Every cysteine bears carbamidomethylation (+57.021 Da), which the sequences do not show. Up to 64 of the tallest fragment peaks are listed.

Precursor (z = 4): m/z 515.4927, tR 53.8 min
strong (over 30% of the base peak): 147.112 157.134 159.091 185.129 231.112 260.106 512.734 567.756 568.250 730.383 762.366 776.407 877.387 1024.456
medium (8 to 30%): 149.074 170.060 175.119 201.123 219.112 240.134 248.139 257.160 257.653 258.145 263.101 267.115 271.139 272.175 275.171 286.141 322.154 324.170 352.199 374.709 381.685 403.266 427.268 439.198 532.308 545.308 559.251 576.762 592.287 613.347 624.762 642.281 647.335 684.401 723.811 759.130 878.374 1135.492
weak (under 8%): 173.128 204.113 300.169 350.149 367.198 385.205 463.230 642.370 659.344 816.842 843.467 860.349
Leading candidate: LAK(+114.04)WYMQFDDDEKQK
Chance of being right: 99%
Molecular formula: C92H135N23O29S
Precursor mass error: -4.8 ppm
Intensity explained: 69%
Backbone bonds with an ion: 13 of 14
Precursor neutral mass: 2057.942 Da
Annotated peaks: y9-NH3^2+ at 568.250, immonium W at 159.091, y9-H2O^2+ at 567.756, y8^2+ at 512.734, y7 at 877.387, a2 at 157.134, y8 at 1024.456, b5 at 776.407, y6 at 762.366, int MQ at 260.106, b2 at 185.129, y1 at 147.112, y7^2+ at 439.198, int K(+114.04)WY at 592.287, b4 at 613.347, b3 at 427.268, y2-NH3 at 258.145, y5 at 647.335, y6^2+ at 381.685, y11^2+ at 723.811, y9-NH3 at 1135.492, y10^2+ at 642.281, y9^2+ at 576.762, y2-H2O at 257.160, y4 at 532.308, y3 at 403.266, y4-H2O^2+ at 257.653, y2 at 275.171, y5^2+ at 324.170, int WY-CO at 322.154, int FD at 263.101, int WY at 350.149

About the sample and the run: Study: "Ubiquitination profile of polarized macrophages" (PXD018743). The sample material stems from Mus musculus. Conditions of this sample: material: macrophages; treatment: interleukin-4; extract: K-ε-GG ubiquitin remnant peptide enrichment. The protein sample was treated with trypsin for digestion. Note that the data were acquired on Q Exactive with HCD fragmentation.